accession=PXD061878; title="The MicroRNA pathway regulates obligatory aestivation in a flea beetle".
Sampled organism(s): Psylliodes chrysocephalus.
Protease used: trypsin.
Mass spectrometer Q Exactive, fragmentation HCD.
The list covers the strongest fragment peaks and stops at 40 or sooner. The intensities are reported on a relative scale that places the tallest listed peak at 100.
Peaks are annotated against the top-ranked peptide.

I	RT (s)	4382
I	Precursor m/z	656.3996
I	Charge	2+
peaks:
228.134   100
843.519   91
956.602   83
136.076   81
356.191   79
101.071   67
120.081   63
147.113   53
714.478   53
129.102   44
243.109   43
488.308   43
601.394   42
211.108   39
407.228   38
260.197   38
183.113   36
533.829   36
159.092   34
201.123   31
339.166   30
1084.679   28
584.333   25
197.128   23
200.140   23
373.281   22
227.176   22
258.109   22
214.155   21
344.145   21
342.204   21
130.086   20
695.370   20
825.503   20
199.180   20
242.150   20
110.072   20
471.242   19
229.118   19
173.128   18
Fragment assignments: 147.11 y1; 260.20 y2; 373.28 y3; 488.31 y4; 601.39 y5; 714.48 y6; 843.52 y7; 956.60 y8; 228.13 b2; 356.19 b3; 129.10 y1-H2O; 130.09 y1-NH3; 825.50 y7-H2O; 533.83 y9-H2O^2; 211.11 b2-NH3; 339.17 b3-NH3; 200.14 a2; 199.18 internal LL-CO; 201.12 internal LD-CO; 214.16 internal QL-CO; 227.18 internal LL; 229.12 internal LD; 242.15 internal QL; 243.11 internal NQ; 342.20 internal LLD; 471.24 internal ELLD; 101.07 immonium Q
Top candidate: LNQLELLDIIK
How sure: confident, 99%
Modified residues: none
Molecular formula: C60H106N14O18
Precursor error: +2.8 ppm
Share of listed intensity explained: 72%
Bond coverage: 9 of 10
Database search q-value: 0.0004
Source protein: DUF4781 domain-containing protein (PSYICH_LOCUS9998, A0A9P0D4F9)
Taxon: Psylliodes chrysocephalus